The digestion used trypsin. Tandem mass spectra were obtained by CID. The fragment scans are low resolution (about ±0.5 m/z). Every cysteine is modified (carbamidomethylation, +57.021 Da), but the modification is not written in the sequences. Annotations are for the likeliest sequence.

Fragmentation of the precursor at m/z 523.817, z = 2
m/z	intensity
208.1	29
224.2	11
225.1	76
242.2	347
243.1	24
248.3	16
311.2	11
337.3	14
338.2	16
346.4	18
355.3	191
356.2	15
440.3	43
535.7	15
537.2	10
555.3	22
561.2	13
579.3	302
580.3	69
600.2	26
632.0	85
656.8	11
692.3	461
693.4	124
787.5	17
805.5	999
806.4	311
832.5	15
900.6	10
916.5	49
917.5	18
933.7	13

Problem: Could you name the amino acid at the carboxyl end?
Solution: Lysine, i.e. K.

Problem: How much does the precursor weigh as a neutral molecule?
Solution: Applying (m/z − 1.00728) × 2 yields 1045.619 Da.

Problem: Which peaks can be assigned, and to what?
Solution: 579.3 is y5 | 692.3 is y6 | 805.5 is y7 | 242.2 is b2 | 355.3 is b3 | 555.3 is b5 | 916.5 is y8-17 | 225.1 is b2-17 | 440.3 is a4 | 356.2 is b3 13C | 580.3 is y5 13C | 693.4 is y6 13C | 806.4 is y7 13C | 917.5 is y8-17 13C

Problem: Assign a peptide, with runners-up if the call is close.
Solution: LQLLSPFTK (confidence 0.99)

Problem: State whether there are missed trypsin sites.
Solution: No site was missed.